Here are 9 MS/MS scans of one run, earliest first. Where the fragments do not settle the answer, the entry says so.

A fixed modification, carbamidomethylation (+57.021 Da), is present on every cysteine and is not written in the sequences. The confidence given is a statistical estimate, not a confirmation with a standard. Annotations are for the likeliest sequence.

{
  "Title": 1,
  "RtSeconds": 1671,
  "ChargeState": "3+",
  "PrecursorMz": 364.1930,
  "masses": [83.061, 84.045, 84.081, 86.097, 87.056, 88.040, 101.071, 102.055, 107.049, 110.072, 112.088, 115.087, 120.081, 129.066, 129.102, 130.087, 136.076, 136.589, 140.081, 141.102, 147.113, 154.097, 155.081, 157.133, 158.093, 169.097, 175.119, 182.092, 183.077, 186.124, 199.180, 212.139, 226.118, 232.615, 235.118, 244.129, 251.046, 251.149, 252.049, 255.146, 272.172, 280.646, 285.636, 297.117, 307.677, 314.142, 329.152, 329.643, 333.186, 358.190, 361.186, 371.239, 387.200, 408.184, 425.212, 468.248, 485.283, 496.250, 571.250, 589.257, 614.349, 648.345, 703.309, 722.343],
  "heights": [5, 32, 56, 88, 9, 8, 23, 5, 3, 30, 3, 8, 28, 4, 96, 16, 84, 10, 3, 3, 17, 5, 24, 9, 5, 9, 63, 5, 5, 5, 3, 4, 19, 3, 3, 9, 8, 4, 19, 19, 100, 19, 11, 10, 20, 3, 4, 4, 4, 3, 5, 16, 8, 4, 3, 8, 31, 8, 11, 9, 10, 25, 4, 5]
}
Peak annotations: y2 (272.172), immonium Y (136.076), y1 (175.119), immonium K-NH3 (84.081), immonium Q-NH3 (84.045), y4 (485.283), y5 (648.345), a1 (101.071), y2-NH3 (255.146), y3 (371.239), y2++ (136.589), b3-H2O (297.117), immonium N (87.056), b5-NH3 (589.257), immonium D (88.040), y3++ (186.124), b2-NH3 (183.077), b2-H2O (182.092), y1-NH3 (158.093), b6-NH3 (703.309), b4-H2O (425.212), immonium R-NH3 (112.088), precursor-H2O+++ (358.190)
Match: QADKYNVPR (90%)
Error: +0.4 ppm | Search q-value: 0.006

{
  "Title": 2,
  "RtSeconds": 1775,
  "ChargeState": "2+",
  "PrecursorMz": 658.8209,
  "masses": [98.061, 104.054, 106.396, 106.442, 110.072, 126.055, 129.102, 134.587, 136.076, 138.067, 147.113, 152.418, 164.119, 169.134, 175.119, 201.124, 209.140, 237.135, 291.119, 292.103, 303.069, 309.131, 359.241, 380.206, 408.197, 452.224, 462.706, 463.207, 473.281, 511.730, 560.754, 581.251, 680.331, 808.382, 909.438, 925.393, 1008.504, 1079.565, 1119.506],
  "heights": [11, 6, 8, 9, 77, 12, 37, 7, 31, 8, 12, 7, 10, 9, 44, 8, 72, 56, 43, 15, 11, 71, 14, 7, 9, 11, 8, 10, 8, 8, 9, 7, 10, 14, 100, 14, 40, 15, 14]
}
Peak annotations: y8 (909.438), immonium H (110.072), int HV-CO (209.140), b3 (309.131), int HV (237.135), y1 (175.119), b3-H2O (291.119), y9 (1008.504), immonium Y (136.076), b3-NH3 (292.103), y7 (808.382), y4 (452.224), y6 (680.331), b4 (408.197), int VT (201.124)
Match: GNHVTQVEGGYR (98%)
Error: +0.3 ppm | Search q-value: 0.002

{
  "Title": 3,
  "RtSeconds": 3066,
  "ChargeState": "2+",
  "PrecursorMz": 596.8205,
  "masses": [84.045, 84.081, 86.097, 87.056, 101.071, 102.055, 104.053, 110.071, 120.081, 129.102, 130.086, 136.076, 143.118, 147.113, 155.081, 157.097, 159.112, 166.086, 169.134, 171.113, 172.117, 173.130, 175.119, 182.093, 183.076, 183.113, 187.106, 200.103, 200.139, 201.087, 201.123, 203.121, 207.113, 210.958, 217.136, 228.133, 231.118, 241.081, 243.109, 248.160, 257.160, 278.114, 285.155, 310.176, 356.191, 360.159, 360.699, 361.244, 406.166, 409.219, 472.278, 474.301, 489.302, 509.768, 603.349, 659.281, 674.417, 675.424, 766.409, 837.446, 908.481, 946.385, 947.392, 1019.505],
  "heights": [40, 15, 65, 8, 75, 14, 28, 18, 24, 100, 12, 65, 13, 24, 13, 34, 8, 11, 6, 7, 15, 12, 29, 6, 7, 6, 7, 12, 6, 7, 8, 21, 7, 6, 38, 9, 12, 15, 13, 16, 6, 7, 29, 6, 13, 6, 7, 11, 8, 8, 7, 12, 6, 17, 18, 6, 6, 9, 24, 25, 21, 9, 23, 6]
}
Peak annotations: y1-H2O (129.102), immonium L/I (86.097), b3 (285.155), y8 (837.446), immonium F (120.081), y1 (147.113), y9 (908.481), y6 (603.349), immonium K-NH3 (84.081), int GNA (243.109), a2 (143.118), b4 (356.191), y1-NH3 (130.086), y2-NH3 (201.123), immonium N (87.056), y5-NH3 (472.278), b2 (171.113), y2-H2O (200.139), y5 (489.302), a3 (257.160)
Match: IGNAFSNSALAK (90%)
Error: +1.4 ppm | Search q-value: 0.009

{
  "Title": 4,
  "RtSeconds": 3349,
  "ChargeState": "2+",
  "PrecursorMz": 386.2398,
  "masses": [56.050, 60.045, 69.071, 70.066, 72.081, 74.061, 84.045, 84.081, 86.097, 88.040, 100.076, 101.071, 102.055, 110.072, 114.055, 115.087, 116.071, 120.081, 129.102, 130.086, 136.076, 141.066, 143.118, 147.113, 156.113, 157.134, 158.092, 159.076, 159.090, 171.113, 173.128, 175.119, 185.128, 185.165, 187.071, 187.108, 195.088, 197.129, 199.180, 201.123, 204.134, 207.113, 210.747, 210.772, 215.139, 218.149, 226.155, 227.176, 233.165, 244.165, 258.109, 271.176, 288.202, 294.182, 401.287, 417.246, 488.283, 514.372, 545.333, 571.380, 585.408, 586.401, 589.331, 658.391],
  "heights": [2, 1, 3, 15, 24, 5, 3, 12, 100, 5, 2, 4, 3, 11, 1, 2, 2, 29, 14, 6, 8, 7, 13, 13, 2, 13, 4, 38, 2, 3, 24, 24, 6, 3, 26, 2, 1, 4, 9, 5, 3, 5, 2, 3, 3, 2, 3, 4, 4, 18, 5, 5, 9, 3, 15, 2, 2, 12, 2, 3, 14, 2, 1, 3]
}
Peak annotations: immonium L/I (86.097), a2 (159.076), b2 (187.071), y1 (175.119), y3 (401.287), y5 (585.408), int AL-CO (157.134), y4 (514.372), int LL-CO (199.180), y2 (288.202), int AL (185.128), b3 (258.109), a1 (88.040), y2-NH3 (271.176), y1-NH3 (158.092), int LL (227.176)
Match: DAALLLR (75%)

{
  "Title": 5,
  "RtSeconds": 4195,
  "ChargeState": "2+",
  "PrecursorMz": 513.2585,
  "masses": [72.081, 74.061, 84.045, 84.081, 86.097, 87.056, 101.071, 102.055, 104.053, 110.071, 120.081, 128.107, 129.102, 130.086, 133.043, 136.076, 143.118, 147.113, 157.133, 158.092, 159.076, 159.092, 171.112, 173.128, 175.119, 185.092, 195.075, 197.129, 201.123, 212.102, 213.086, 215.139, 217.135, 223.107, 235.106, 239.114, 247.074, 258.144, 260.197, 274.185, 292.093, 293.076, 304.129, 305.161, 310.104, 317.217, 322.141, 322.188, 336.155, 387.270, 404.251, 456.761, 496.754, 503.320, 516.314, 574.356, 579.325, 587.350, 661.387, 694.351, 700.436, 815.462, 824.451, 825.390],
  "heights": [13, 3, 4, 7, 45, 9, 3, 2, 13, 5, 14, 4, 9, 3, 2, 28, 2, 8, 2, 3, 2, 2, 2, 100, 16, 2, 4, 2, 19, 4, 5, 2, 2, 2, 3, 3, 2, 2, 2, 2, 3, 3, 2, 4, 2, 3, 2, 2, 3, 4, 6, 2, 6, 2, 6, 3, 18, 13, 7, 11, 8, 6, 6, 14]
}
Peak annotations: a2 (173.128), immonium L/I (86.097), b2 (201.123), y5 (579.325), y1 (175.119), y7 (825.390), immonium F (120.081), immonium M (104.053), immonium V (72.081), y6 (694.351), y2-NH3 (305.161), immonium T (74.061), y1-NH3 (158.092), int GTV (258.144), y2 (322.188), int MD (247.074), int GT (159.076)
Match: SIMDGTVFR (85%)
Error: +1.2 ppm | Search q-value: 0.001

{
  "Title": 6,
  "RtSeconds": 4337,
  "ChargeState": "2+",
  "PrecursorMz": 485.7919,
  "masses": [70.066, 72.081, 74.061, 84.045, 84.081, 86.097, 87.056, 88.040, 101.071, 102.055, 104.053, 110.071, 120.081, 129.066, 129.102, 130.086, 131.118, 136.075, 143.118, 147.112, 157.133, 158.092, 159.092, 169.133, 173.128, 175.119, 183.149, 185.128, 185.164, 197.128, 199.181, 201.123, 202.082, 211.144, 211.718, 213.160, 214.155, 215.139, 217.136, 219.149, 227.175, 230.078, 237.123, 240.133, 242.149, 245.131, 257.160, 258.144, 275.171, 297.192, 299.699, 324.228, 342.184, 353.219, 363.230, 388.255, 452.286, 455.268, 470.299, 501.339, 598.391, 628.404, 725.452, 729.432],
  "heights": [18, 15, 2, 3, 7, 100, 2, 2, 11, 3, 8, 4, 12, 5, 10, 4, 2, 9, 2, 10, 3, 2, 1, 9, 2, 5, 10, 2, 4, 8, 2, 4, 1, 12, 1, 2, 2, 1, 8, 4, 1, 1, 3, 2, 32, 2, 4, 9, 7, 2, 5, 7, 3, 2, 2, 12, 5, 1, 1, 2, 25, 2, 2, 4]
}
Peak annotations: no ion series assigned
Match: no confident match

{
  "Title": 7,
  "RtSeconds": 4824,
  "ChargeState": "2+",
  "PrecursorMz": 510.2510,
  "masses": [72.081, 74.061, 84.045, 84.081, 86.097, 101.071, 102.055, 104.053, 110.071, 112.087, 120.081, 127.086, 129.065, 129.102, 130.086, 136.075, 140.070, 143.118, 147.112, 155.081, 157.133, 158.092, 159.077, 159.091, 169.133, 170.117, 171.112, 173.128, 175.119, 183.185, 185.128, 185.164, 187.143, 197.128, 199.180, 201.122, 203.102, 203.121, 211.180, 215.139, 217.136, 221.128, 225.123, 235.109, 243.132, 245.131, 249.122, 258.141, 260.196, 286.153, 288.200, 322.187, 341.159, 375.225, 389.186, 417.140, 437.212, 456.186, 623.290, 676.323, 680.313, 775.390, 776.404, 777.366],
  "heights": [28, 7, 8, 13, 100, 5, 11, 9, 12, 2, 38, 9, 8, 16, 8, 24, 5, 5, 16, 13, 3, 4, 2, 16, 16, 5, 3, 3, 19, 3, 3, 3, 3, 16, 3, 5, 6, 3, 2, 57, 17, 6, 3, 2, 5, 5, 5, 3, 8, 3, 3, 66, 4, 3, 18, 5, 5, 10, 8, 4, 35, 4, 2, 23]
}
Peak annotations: immonium L/I (86.097), y2 (322.187), a2 (215.139), immonium F (120.081), y5 (680.313), y6 (777.366), y1 (175.119), y6++ (389.186), immonium W (159.091), int PG (155.081), a1 (102.055), int PGWD (456.186), int PG-CO (127.086), y4 (623.290), immonium E-H2O (84.045), b2 (243.132), y3 (437.212), y1-NH3 (158.092), int PGW (341.159), b2-H2O (225.123), immonium R-NH3 (112.087)
Match: EIPGWDFR (95%)
Error: +0.2 ppm | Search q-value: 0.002

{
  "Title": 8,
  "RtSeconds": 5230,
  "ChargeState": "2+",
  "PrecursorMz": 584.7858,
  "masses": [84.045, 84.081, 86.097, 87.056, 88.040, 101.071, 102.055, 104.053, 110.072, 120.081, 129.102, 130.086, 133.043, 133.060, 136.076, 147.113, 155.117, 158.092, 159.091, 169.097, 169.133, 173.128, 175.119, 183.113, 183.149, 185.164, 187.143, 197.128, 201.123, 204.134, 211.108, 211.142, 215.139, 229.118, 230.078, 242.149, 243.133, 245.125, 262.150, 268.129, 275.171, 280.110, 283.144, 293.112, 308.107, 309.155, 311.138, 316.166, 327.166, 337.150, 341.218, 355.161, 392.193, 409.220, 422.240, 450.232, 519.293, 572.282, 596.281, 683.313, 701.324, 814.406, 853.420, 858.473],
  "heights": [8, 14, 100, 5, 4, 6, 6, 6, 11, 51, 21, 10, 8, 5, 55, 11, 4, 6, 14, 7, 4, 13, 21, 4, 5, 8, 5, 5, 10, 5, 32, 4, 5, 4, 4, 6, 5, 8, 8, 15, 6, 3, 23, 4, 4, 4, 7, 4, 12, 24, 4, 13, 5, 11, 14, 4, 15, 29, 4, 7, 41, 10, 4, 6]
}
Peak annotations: no ion series assigned
Match: unknown

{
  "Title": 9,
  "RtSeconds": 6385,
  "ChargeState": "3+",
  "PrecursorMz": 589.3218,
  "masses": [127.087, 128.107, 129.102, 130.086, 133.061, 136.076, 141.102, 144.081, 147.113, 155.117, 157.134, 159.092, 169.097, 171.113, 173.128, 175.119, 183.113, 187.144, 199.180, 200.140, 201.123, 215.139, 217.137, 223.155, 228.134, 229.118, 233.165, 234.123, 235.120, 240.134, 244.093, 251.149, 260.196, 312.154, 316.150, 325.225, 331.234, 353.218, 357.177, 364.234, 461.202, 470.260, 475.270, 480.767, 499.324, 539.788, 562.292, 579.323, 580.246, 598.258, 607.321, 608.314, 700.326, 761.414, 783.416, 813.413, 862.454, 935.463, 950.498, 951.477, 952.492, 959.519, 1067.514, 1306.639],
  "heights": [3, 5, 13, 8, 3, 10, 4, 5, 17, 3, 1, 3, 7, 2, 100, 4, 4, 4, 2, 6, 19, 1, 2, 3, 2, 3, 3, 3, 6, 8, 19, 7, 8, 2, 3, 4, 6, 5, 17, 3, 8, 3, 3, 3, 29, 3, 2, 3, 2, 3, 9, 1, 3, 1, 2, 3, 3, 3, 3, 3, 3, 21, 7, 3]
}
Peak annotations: no ion series assigned
Match: no reliable match

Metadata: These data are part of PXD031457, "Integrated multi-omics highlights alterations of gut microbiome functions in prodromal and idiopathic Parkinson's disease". Sample conditions: organism: human gut metagenome; material: feces. The digest was prepared with trypsin. Note that the instrument was Q Exactive HF.